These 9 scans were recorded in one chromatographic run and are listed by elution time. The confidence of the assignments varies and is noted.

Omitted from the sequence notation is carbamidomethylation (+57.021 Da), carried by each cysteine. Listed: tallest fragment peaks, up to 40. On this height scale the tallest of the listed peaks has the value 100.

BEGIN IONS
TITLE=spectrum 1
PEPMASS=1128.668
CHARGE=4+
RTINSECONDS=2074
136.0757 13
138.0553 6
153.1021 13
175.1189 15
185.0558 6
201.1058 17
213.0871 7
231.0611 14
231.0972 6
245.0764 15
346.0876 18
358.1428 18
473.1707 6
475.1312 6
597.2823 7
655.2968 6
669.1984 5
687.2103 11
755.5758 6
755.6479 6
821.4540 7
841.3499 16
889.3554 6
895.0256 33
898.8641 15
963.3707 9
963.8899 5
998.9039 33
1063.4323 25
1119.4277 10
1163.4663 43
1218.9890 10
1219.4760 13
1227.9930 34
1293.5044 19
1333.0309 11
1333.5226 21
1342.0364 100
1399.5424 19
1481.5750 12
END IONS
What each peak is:
- 175.1189: y1 +R
- 597.2823: y9^2+
- 841.3499: y13^2+
- 898.8641: y14^2+ +D
- 998.9039: y16^2+ +AE
- 1063.4323: y17^2+ +E
- 1163.4663: y19^2+ +AE
- 1227.9930: y20^2+ +E
- 1293.5044: y21^2+ +M
- 1342.0364: y22^2+ +P
- 895.0256: y22^3+
- 1399.5424: y23^2+ +D
- 231.0611: b2 +DD
- 346.0876: b3 +D
- 475.1312: b4 +E
- 1119.4277: y18-NH3^2+
- 1218.9890: y20-H2O^2+
- 1219.4760: y20-NH3^2+
- 1333.0309: y22-H2O^2+
- 1333.5226: y22-NH3^2+
- 687.2103: b6-H2O
- 213.0871: int(DP)
- 231.0972: int(ET)
- 245.0764: int(DE)
- 358.1428: int(PME)
- 473.1707: int(DPME)
- 136.0757: immonium Y
Ranked matches:
- DDDETEEDNNQDEYDPMEAEEAEDEEDDRDEEEMTKR at M+2 (prob. 0.75)
- DDDETEEDNN(deam)QDEYDPMEAEEAEDEEDDRDEEEMTKR at M+1 (prob. 0.05)
- DDDETEEDN(deam)NQDEYDPMEAEEAEDEEDDRDEEEMTKR at M+1 (prob. 0.05)

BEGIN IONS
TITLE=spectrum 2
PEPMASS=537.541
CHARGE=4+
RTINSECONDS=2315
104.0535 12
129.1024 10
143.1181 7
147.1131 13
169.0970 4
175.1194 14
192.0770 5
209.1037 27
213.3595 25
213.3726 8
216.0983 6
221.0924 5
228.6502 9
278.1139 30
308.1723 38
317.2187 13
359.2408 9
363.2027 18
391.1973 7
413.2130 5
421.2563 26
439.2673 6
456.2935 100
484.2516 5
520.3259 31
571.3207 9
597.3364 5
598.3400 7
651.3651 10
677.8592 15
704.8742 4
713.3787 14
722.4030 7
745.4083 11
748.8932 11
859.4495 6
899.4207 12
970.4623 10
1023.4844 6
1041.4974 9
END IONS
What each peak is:
- 175.1194: y1 +R
- 359.2408: y3 +AL
- 456.2935: y4 +P
- 228.6502: y4^2+
- 571.3207: y5 +D
- 677.8592: y12^2+
- 713.3787: y13^2+ +A
- 748.8932: y14^2+ +A
- 209.1037: b2 +AH
- 308.1723: b3 +V
- 421.2563: b4 +I
- 520.3259: b5 +V
- 651.3651: b6 +M
- 722.4030: b7 +A
- 439.2673: y4-NH3
- 169.0970: int(PA)
- 216.0983: int(TN)
- 104.0535: immonium M
Ranked matches:
- AHVIVMAATNRPN(deam)SIDPALR (prob. 0.50)
- AHVIVMAATN(deam)RPNSIDPALR (prob. 0.45)

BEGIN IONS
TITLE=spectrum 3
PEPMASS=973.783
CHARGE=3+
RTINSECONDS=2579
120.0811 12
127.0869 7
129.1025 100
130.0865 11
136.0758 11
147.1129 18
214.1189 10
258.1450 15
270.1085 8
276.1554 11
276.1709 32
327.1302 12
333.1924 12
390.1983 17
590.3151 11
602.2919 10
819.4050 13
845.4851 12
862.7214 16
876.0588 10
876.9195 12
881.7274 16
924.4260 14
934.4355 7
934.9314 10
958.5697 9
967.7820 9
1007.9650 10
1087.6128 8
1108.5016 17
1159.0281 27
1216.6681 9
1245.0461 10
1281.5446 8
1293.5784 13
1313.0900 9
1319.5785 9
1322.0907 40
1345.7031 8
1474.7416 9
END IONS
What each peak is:
- 147.1129: y1 +K
- 276.1554: y2 +E
- 390.1983: y3 +N
- 590.3151: y5 +SI
- 845.4851: y7 +RV
- 958.5697: y8 +I
- 1087.6128: y9 +E
- 1345.7031: y11 +EE
- 1474.7416: y12 +E
- 819.4050: y13^2+ +Y
- 876.9195: y14^2+ +D
- 934.4355: y15^2+ +D
- 1007.9650: y16^2+ +F
- 1108.5016: y18^2+ +SN
- 1159.0281: y19^2+ +T
- 1245.0461: y21^2+ +GD
- 1293.5784: y22^2+ +P
- 862.7214: y22^3+
- 881.7274: y23^3+ +G
- 924.4260: y24^3+ +K
- 276.1709: b2 +FK
- 333.1924: b3 +G
- 602.2919: b6 +PGD
- 1281.5446: b12
- 1322.0907: b23^2+
- 129.1025: y1-H2O
- 130.0865: y1-NH3
- 258.1450: y2-H2O
- 1313.0900: b23-H2O^2+
- 967.7820: precursor-NH3^3+
- 270.1085: int(PGD)
- 327.1302: int(GPGD)
- 120.0811: immonium F
- 136.0758: immonium Y
- 934.9314: y15^2+ isotope
Ranked matches:
- FKGPGDTSNFDDYEEEEIRVSINEK at M+1 (prob. 0.99)

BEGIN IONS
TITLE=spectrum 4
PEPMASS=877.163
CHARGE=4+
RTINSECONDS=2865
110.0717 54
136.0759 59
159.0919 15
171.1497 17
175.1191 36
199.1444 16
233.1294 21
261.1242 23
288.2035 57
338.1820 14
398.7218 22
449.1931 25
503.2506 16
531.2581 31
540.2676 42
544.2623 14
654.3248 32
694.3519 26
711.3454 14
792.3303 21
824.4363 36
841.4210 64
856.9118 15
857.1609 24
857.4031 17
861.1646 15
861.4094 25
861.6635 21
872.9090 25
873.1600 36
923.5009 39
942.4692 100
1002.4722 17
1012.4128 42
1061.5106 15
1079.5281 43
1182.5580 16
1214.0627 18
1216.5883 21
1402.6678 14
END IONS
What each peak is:
- 175.1191: y1 +R
- 288.2035: y2 +L
- 694.3519: y5 +YNE
- 841.4210: y6 +F
- 942.4692: y7 +T
- 1079.5281: y8 +H
- 540.2676: y8^2+
- 1216.5883: y9 +H
- 1402.6678: y10 +W
- 261.1242: b2 +YP
- 503.2506: b4 +IE
- 923.5009: b8
- 1214.0627: b19^2+
- 1061.5106: y8-H2O
- 531.2581: y8-H2O^2+
- 233.1294: a2
- 861.1646: precursor-CH4SO^4+
- 872.9090: precursor-NH3^4+
- 110.0717: immonium H
- 136.0759: immonium Y
- 159.0919: immonium W
- 861.4094: precursor-CH4SO^4+ isotope
- 861.6635: precursor-CH4SO^4+ 2nd isotope
- 873.1600: precursor-NH3^4+ isotope
Ranked matches:
- YPIEHGIITNW(diox)DDM(ox)EKIWHHTFYNELR (prob. 0.30)
- something unlisted (prob. 0.70)

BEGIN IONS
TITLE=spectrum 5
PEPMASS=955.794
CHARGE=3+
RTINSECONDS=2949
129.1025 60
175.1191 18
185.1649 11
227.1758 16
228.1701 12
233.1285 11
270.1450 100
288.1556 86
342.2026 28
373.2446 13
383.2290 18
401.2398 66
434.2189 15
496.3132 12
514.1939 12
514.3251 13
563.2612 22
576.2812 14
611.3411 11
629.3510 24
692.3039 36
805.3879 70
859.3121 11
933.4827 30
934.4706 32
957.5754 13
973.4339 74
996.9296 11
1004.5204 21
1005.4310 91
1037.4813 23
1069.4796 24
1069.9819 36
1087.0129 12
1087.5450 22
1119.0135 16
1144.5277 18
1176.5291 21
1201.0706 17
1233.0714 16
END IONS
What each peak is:
- 175.1191: y1 +R
- 434.2189: y3 +CV
- 563.2612: y4 +E
- 692.3039: y5 +E
- 805.3879: y6 +L
- 933.4827: y7 +K
- 1004.5204: y8 +A
- 576.2812: y9^2+ +M(ox)
- 1005.4310: y16^2+
- 1069.4796: y17^2+ +K
- 1119.0135: y18^2+ +V
- 1176.5291: y19^2+ +D
- 1233.0714: y20^2+ +L
- 288.1556: b3 +SSI
- 401.2398: b4 +L
- 514.3251: b5 +L
- 629.3510: b6 +D
- 1087.5450: b19^2+
- 973.4339: y16-CH4SO^2+
- 996.9296: y16-NH3^2+
- 1037.4813: y17-CH4SO^2+
- 1087.0129: y18-CH4SO^2+
- 1144.5277: y19-CH4SO^2+
- 1201.0706: y20-CH4SO^2+
- 270.1450: b3-H2O
- 383.2290: b4-H2O
- 496.3132: b5-H2O
- 611.3411: b6-H2O
- 373.2446: a4
- 227.1758: int(IL)
- 228.1701: int(VK)
- 342.2026: int(LLD)
- 514.1939: int(PWDD)
- 1069.9819: y17^2+ isotope
Ranked matches:
- SSILLDVKPWDDETDM(ox)AKLEECVR (prob. 0.75)
- something unlisted (prob. 0.25)

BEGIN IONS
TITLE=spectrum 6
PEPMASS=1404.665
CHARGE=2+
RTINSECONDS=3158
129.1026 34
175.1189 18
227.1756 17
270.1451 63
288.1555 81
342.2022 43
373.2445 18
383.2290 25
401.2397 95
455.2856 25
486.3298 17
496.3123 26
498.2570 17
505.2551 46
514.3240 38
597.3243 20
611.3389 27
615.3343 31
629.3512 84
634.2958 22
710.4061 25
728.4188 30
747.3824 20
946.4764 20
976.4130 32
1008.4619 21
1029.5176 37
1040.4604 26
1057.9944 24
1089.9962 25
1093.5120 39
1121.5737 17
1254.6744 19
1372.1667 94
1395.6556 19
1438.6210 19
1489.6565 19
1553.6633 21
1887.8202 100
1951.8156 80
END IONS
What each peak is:
- 175.1189: y1 +R
- 505.2551: y4 +ACV
- 634.2958: y5 +E
- 747.3824: y6 +L
- 946.4764: y8 +AQ
- 1093.5120: y9 +M(ox)
- 1438.6210: y12 +ETD
- 1553.6633: y13 +D
- 1951.8156: y16 +PWD
- 976.4130: y16^2+
- 1040.4604: y17^2+ +K
- 1089.9962: y18^2+ +V
- 288.1555: b3 +SSI
- 401.2397: b4 +L
- 514.3240: b5 +L
- 629.3512: b6 +D
- 728.4188: b7 +V
- 1254.6744: b11
- 1029.5176: y9-CH4SO
- 1489.6565: y13-CH4SO
- 1887.8202: y16-CH4SO
- 1008.4619: y17-CH4SO^2+
- 1057.9944: y18-CH4SO^2+
- 270.1451: b3-H2O
- 383.2290: b4-H2O
- 496.3123: b5-H2O
- 611.3389: b6-H2O
- 710.4061: b7-H2O
- 373.2445: a4
- 486.3298: a5
- 1372.1667: precursor-CH4SO^2+
- 1395.6556: precursor-NH3^2+
- 227.1756: int(IL)
- 342.2022: int(LLD)
- 455.2856: int(ILLD)
Ranked matches:
- SSILLDVKPWDDETDM(ox)AQLEACVR at M+1 (prob. 0.99)

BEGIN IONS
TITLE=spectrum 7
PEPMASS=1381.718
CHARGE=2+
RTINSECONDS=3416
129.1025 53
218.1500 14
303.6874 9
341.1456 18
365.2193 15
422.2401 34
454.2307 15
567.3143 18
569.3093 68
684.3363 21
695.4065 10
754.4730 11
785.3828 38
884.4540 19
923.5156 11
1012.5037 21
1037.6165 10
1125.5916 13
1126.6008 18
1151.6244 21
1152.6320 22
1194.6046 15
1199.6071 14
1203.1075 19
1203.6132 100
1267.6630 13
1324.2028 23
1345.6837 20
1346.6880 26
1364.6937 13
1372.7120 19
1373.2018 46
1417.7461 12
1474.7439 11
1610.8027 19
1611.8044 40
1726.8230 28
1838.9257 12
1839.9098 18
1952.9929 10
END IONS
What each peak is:
- 218.1500: y2 +AK
- 365.2193: y3 +F
- 422.2401: y4 +G
- 569.3093: y5 +F
- 684.3363: y6 +D
- 785.3828: y7 +T
- 884.4540: y8 +V
- 1012.5037: y9 +Q
- 1125.5916: y10 +I
- 1345.6837: y12 +GY
- 1611.8044: y14 +HQ(deam)
- 1726.8230: y15 +D
- 1839.9098: y16 +I
- 1952.9929: y17 +L
- 1203.6132: y21^2+
- 1267.6630: y22^2+ +K
- 1324.2028: y23^2+ +L
- 923.5156: b8
- 1151.6244: b10 +ID
- 1417.7461: b12 +HQ(deam)
- 1474.7439: b13 +G
- 1199.6071: b21^2+
- 129.1025: y1-H2O
- 1194.6046: y21-H2O^2+
- 1372.7120: precursor-H2O^2+
- 1373.2018: precursor-NH3^2+
- 341.1456: int(PEN)
- 454.2307: int(PENL)
- 567.3143: int(PENLL)
- 1152.6320: b10 isotope
- 1346.6880: y12 isotope
Ranked matches:
- DLKPENLLIDHQ(deam)GYIQVTDFGFAK (prob. 0.80)
- DLKPENLLIDHQGYIQVTDFGFAK at M+1 (prob. 0.05)

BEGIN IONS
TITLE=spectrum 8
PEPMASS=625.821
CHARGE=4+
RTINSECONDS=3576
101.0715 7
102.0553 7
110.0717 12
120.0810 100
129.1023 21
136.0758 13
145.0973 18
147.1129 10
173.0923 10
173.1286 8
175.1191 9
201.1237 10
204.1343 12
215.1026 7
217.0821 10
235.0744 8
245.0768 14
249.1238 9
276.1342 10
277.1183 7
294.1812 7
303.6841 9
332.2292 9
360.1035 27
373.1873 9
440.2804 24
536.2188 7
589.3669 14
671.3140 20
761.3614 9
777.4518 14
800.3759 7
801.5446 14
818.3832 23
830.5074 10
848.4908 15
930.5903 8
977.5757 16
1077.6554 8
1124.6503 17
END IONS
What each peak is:
- 147.1129: y1 +K
- 204.1343: y2 +G
- 332.2292: y3 +K
- 589.3669: y6 +SAV
- 830.5074: y8 +QL
- 977.5757: y9 +F
- 1124.6503: y10 +F
- 671.3140: b6
- 818.3832: b7 +F
- 129.1023: y1-H2O
- 800.3759: b7-H2O
- 173.1286: int(LS-CO)
- 201.1237: int(LS)
- 215.1026: int(VD)
- 217.0821: int(DT)
- 245.0768: int(DE)
- 249.1238: int(TF)
- 276.1342: int(FQ)
- 360.1035: int(DED)
- 101.0715: immonium Q
- 102.0553: immonium E
- 110.0717: immonium H
- 120.0810: immonium F
Ranked matches:
- LHDTFGFVDEDVFFQLSAVKGK at M+1 (prob. 0.90)

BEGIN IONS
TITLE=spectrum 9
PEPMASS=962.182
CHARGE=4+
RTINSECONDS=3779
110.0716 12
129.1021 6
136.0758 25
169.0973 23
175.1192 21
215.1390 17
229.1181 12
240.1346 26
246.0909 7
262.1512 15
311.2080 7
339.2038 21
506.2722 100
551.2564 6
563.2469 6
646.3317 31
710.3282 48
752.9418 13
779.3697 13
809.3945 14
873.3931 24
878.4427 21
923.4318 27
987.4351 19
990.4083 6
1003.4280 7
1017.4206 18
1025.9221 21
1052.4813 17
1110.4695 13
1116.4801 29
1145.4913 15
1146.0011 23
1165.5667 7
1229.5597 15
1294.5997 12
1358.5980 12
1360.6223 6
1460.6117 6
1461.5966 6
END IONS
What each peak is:
- 175.1192: y1 +R
- 262.1512: y2 +S
- 506.2722: y4 +PF
- 710.3282: y6 +GM(ox)
- 873.3931: y7 +Y
- 987.4351: y8 +N
- 1116.4801: y9 +E
- 1229.5597: y10 +L
- 1358.5980: y11 +E
- 990.4083: b17^2+
- 1025.9221: b18^2+ +A
- 1145.4913: b21^2+ +PAA
- 646.3317: y6-CH4SO
- 809.3945: y7-CH4SO
- 923.4318: y8-CH4SO
- 1052.4813: y9-CH4SO
- 1165.5667: y10-CH4SO
- 1294.5997: y11-CH4SO
- 1017.4206: b18-NH3^2+
- 169.0973: int(AP)
- 229.1181: int(VE)
- 240.1346: int(APA)
- 339.2038: int(PAAV)
- 110.0716: immonium H
- 136.0758: immonium Y
- 1146.0011: b21^2+ isotope
Ranked matches:
- GSDW(diox)LGDQDAIHYMTEQAPAAVVELENYGM(ox)PFSR (prob. 0.25)
- GSDWLGDQDAIHYM(diox)TEQAPAAVVELENYGM(ox)PFSR (prob. 0.10)
- something unlisted (prob. 0.65)

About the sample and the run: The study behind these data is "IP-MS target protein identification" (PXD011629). Digestion enzyme: trypsin. Fragmentation = HCD.